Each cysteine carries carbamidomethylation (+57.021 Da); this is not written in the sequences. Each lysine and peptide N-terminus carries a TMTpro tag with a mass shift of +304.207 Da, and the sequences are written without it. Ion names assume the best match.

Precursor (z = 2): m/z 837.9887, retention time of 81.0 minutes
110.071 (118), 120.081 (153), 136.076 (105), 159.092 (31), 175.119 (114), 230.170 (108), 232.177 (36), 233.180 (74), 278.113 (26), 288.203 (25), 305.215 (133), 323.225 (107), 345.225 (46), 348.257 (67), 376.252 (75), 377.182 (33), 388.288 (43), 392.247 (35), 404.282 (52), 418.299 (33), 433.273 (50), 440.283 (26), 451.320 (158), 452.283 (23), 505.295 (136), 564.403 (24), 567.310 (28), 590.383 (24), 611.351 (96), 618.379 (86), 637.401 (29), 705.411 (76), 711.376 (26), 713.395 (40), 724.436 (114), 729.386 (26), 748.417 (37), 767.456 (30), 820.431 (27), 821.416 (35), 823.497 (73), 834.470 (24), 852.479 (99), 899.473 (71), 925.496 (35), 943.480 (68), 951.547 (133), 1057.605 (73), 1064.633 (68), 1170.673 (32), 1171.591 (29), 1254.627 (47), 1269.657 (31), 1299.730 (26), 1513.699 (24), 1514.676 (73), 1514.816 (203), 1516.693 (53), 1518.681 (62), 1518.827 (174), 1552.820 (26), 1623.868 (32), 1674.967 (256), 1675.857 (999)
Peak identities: 451.32 y1, 611.35 y2, 724.44 y3, 823.50 y4, 1057.61 y6, 1299.73 y8, 376.25 b1, 505.30 b2, 618.38 b3, 705.41 b4, 852.48 b5, 951.55 b6, 1064.63 b7, 834.47 b5-H2O, 348.26 a1, 590.38 a3, 1674.97 precursor, 120.08 immonium F, 305.22 intact tag
Sequence: AEISFVLCK [near certain]
Calculated mass: 1673.9672 Da; Precursor error: -2.6 ppm; Backbone bonds with an ion: 8 of 8; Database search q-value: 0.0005; Protein: Probable RNA-binding protein EIF1AD (Eif1ad, Q5RKI6); Protein positions: 82-90; Organism: Rattus norvegicus; Measured neutral mass: 1673.963 Da

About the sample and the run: Organism(s): Rattus norvegicus. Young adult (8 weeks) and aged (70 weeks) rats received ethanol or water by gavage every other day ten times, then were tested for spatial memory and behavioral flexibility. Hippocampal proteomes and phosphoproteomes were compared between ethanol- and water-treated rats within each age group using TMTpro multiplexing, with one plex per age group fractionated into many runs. Conditions of this sample: material: hippocampus; time: aged (70 weeks old at start); tmt mix: ethanol gavage and water gavage rats; fraction: 13. The proteins were cleaved with trypsin. Mass spectrometer used: Q Exactive HF.